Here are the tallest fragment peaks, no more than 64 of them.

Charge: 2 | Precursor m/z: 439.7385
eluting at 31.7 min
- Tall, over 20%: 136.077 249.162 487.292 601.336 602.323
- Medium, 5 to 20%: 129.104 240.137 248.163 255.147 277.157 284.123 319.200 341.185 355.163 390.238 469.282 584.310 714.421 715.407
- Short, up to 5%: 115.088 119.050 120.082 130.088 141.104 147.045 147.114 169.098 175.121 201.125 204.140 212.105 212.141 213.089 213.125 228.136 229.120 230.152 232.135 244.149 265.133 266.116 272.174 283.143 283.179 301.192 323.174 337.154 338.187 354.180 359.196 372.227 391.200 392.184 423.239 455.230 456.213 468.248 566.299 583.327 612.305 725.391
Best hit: YIN[Deamidated]PAATK [near certain, 99%]
Mods: deamidation on N3; Molecular formula: C40H63N9O13; Calculated monoisotopic mass: 877.4545 Da; Mass error: +9.0 ppm; Cleavages seen: 7 of 7; From protein: RING-type E3 ubiquitin-protein ligase PPIL2 (PPIL2, Q13356); Position in protein: 483-490; Taxon: Homo sapiens; Precursor neutral mass: 877.462 Da; Residues whose order the peaks leave open: none
Labelled peaks:
y1-H2O 129.104
y1-NH3 130.088
Imm-Y 136.077
PA-CO internal 141.104
y1 147.114
PA internal 169.098
IN[Deamidated]-CO internal 201.125
N[Deamidated]P internal 213.089
IN[Deamidated] internal 229.120
y2-H2O 230.152
PAA internal 240.137
y5^2 244.149
y2 248.163
a2 249.162
b2 277.157
y3-H2O 301.192
y3 319.200
PAAT internal 341.185
N[Deamidated]PAA internal 355.163
y4-H2O 372.227
y4 390.238
b3 392.184
y5-H2O 469.282
y5 487.292
y6-H2O 584.310
y6 602.323
y7 715.407

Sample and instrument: The sample is from Homo sapiens. enzyme=trypsin. The fragments were produced by HCD.